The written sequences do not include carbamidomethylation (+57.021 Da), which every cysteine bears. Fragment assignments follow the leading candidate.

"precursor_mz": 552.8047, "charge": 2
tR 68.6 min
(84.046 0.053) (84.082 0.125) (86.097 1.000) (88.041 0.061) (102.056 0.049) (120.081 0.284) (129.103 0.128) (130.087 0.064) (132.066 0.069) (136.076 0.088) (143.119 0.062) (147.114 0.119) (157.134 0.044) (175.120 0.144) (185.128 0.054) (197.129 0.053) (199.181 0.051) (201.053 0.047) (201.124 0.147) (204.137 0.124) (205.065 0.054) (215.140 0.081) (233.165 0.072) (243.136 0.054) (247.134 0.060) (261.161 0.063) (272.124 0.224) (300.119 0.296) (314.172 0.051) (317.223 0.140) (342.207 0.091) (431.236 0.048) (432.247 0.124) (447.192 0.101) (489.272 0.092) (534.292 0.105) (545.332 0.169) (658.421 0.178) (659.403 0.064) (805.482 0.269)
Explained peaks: 86.097 is imm L/I; 300.119 is b3; 120.081 is imm F; 805.482 is y7; 272.124 is a3; 658.421 is y6; 545.332 is y5; 317.223 is y3; 129.103 is y1-H2O; 84.082 is imm K-NH3; 204.137 is y2; 432.247 is y4; 147.114 is y1; 447.192 is b4; 489.272 is int(FLLD); 342.207 is int(LLD); 233.165 is int(FL-CO); 130.087 is y1-NH3; 261.161 is int(FL); 88.041 is imm D; 201.053 is b2
Suggested sequence: [+27.9949]-GDVFLLDLGK (strong, 85%)
Modifications: formylation on the N-terminus
Molecular formula: C51H81N11O16
Calculated mass: 1103.5863 Da
Cleavages seen: 8 of 9
Measured neutral mass: 1103.595 Da
Order not shown by the fragments: G1-D2

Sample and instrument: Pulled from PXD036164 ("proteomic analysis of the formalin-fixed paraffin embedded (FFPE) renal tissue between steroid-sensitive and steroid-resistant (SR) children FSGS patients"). Species sampled: Homo sapiens. The sample: material: kidney biopsy, formalin-fixed paraffin-embedded; clinical group: focal segmental glomerulosclerosis (children). Enzyme used for proteolysis: trypsin. Run on Q Exactive HF, fragmented with HCD.